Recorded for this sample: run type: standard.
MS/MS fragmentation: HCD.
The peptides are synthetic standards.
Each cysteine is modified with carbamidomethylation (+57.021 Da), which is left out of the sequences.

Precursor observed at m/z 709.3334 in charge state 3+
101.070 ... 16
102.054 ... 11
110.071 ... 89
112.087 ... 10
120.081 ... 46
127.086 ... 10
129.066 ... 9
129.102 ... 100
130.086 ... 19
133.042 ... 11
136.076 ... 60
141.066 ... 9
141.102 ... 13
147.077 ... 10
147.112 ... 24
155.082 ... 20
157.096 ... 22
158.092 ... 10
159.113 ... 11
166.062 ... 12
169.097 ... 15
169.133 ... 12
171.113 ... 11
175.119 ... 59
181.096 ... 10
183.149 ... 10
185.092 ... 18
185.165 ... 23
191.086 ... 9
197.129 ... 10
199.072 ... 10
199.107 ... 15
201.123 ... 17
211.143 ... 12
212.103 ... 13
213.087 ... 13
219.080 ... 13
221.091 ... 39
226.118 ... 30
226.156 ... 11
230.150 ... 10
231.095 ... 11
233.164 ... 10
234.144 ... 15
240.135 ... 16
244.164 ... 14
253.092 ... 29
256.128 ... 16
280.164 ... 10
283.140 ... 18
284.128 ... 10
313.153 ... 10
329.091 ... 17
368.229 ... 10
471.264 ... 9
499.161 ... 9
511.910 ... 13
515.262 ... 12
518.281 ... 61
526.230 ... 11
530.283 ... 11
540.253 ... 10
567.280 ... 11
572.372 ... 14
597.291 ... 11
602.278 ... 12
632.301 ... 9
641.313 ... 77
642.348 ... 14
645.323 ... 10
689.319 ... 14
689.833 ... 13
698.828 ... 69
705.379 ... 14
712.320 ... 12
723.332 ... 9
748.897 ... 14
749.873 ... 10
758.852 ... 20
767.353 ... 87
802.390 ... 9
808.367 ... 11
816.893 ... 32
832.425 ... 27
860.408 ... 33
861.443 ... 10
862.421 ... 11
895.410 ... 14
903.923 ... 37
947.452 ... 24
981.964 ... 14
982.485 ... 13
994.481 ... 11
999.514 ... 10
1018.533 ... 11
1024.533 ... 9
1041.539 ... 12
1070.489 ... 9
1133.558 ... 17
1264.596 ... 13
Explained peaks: y1 +R at 175.119; y10^2+ at 518.281; y12^2+ +MD at 641.313; y13^2+ +D at 698.828; y14^2+ +H at 767.353; y15^2+ +V at 816.893; y16^2+ +S at 860.408; y17^2+ +S at 903.923; y19^2+ +GV at 981.964; b2 +YG at 221.091; y1-NH3 at 158.092; y8-NH3 at 832.425; y10-NH3 at 1018.533; y11-NH3 at 1133.558; y11-NH3^2+ at 567.280; y12-NH3 at 1264.596; y12-H2O^2+ at 632.301; y14-NH3^2+ at 758.852; y15-NH3^2+ at 808.367; b17-H2O^2+ at 895.410; internal GV-CO at 129.102; internal GV at 157.096; internal TV at 201.123; internal HD at 253.092; internal HDMD at 499.161; imm H at 110.071; imm R-NH3 at 112.087; imm Y at 136.076
Matches:
* YGVSSVHDMDSVSSRTVGSR, 0.99
Modified residues: none
Elemental formula: C86H140N28O33S
Intensity explained: 51%
Bonds covered: 10 of 19
Neutral mass: 2124.978 Da
Residues whose order the peaks leave open: M9-D10, S11-S19